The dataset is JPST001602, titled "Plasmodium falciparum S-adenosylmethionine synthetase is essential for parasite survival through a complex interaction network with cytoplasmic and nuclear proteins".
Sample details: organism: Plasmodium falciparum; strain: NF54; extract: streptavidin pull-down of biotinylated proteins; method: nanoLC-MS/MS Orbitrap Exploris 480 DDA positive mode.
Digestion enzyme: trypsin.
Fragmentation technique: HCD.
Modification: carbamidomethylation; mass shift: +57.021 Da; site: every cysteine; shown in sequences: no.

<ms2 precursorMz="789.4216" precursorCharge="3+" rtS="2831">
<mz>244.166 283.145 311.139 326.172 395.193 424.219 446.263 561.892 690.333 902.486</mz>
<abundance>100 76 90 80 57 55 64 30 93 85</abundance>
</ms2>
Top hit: YFILSDSLPLDSLLVEDTTPK
Probability correct: 90%
Mass error: +5.3 ppm
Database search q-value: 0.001
Neutral mass: 2365.243 Da
Residues whose order the peaks leave open: Y1-F2, L4-L13, L14-V15, E16-D17, P20-K21
Fragment annotation:
y(2): 244.17
y(6): 690.33
b(2): 311.14
y(8): 902.49
internal PLD: 326.17
a(2): 283.15
y(4): 446.26
b(3): 424.22